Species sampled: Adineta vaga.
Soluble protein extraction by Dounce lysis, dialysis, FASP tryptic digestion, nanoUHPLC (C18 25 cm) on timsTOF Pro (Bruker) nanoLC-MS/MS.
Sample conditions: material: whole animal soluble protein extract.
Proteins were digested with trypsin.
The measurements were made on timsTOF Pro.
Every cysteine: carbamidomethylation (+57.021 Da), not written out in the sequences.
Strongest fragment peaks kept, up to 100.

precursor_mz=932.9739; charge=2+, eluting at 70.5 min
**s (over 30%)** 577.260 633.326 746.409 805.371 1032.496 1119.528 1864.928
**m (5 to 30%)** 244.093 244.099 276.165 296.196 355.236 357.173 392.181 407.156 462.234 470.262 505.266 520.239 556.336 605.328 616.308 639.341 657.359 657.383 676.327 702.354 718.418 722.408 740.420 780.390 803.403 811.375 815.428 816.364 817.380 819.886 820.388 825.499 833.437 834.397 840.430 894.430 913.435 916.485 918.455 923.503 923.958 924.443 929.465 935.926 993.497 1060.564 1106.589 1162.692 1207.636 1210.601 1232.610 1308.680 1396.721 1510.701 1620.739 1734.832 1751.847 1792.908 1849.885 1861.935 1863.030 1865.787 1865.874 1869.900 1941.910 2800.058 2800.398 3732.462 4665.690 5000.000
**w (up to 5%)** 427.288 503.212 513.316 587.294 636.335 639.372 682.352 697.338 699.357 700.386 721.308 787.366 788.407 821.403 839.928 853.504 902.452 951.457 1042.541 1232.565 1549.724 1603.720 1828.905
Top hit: IIQDYLSNLEVDADTR (65%); or IIQDYLSNIEVDADTR (35%)
These differ only by I and L, which have the same mass.
Identified fragments (first sequence):
244.093 → internal-QD
276.165 → y(2)
355.236 → b(3)
392.181 → internal-DYL
407.156 → internal-QDY
462.234 → y(4)
470.262 → b(4)
520.239 → internal-IQDY
577.260 → y(5)
605.328 → a(5)
633.326 → b(5)
676.327 → y(6)
718.418 → a(6)
746.409 → b(6)
787.366 → y(7)-H2O
805.371 → y(7)
811.375 → y(14)-NH3^2+
815.428 → b(7)-H2O
819.886 → y(14)^2+
820.388 → y(14)^2+ isotope
833.437 → b(7)
918.455 → y(8)
923.958 → parent-H2O^2+
929.465 → b(8)-H2O
1032.496 → y(9)
1060.564 → b(9)
1119.528 → y(10)
1232.610 → y(11)
1510.701 → y(13)
1620.739 → y(14)-H2O
1734.832 → y(15)-NH3
1751.847 → y(15)
1864.928 → parent